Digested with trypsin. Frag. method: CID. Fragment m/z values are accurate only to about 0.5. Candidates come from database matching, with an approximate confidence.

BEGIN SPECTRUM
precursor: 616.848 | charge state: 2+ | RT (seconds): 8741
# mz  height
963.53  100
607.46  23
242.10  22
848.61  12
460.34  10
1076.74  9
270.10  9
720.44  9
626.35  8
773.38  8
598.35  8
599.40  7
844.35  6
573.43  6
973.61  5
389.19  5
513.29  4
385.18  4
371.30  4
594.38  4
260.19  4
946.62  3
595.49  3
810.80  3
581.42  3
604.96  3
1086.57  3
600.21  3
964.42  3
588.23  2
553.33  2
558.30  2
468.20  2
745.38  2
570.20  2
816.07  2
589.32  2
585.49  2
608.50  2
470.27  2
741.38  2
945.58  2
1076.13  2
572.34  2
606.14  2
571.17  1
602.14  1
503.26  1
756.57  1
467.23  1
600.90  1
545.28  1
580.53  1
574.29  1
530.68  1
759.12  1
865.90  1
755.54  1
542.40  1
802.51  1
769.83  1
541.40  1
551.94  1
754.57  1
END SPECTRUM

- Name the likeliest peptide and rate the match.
  (+57.02)-VLDQLFAELK
Reliability: probable, 85%
Competing matches: something unlisted - outside chance, 15%

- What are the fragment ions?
  963.53 is y8 | 607.46 is y5 | 242.10 is a2 or y2-18 | 848.61 is y7 | 460.34 is y4 | 1076.74 is y9 | 270.10 is b2 | 720.44 is y6 | 626.35 is b5 | 773.38 is b6 | 598.35 is a5 | 844.35 is b7 | 973.61 is b8 | 389.19 is y3 | 513.29 is b4 | 385.18 is b3 | 371.30 is y3-18 | 260.19 is y2 | 1086.57 is b9 | 964.42 is y8 isotope | 745.38 is a6 | 608.50 is y5 isotope

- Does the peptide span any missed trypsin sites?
  It has none.